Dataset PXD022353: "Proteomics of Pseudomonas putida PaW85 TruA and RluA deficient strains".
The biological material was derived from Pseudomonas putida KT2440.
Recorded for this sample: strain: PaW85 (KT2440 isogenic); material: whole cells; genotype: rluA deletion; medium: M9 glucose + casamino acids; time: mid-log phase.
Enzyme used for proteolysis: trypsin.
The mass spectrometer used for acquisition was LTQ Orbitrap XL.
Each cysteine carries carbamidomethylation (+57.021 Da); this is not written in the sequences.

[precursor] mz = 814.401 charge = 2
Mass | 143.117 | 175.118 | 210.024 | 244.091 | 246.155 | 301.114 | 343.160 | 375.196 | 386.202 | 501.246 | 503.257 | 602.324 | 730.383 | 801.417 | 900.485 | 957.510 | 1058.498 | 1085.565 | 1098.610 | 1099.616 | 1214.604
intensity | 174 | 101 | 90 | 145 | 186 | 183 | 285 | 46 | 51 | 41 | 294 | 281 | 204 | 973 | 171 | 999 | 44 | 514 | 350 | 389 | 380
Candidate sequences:
1) GIDGAEQGVAQVQEAR: very high
Mods: none
Monoisotopic mass: 1626.7962 Da
Share of listed intensity explained: 81%
Neutral mass: 1626.787 Da
Peak annotations: 143.12 -> a2+; 175.12 -> y1+; 244.09 -> DGA internal; 246.16 -> y2+; 343.16 -> b4+; 375.20 -> y3+; 503.26 -> y4+; 602.32 -> y5+; 730.38 -> y6+; 801.42 -> y7+; 900.49 -> y8+; 957.51 -> y9+; 1085.57 -> y10+; 1214.60 -> y11+